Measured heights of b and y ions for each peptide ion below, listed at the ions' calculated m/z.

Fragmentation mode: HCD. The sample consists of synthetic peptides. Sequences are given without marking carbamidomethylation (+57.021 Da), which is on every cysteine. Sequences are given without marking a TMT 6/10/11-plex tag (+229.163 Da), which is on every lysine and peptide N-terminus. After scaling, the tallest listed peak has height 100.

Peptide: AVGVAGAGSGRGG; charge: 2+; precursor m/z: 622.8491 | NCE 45
133.061,6 y2
289.162,6 y3
301.207,100 b1
346.183,8 y4
400.276,26 b2
433.215,4 y5
457.297,47 b3
490.237,6 y6
556.366,29 b4
556.822,2 b11^2+
561.274,4 y7
618.295,9 y8
627.403,13 b5
684.424,22 b6
689.333,11 y9
755.461,6 b7
788.401,4 y10
812.483,5 b8
845.422,14 y11
899.515,1 b9
944.491,10 y12
956.536,1 b10

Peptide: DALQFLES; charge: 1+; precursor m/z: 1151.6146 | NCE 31
345.197,29 b1
416.234,39 b2
529.318,58 b3
657.377,100 b4
804.445,70 b5
917.529,49 b6
1046.572,36 b7

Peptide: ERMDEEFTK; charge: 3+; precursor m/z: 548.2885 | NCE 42
239.165,3 y2^2+
258.161,23 b2^2+
323.681,5 b3^2+
359.213,9 b1
376.276,74 y1
381.194,100 b4^2+
445.716,14 b5^2+
477.323,63 y2
510.237,27 b6^2+
583.771,7 b7^2+
624.392,40 y3
642.826,4 y8^2+
753.434,10 y4
761.381,13 b4
882.477,15 y5
890.424,5 b5
1019.467,10 b6

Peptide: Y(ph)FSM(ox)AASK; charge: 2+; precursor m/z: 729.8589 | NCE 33
376.276,75 y1
463.308,87 y2
473.200,100 b1
534.345,64 y3
605.382,62 y4
620.268,44 b2
707.300,27 b3
752.417,7 y5
839.449,17 y6
854.336,8 b4
925.373,13 b5
986.518,16 y7
996.410,19 b6
1083.442,4 b7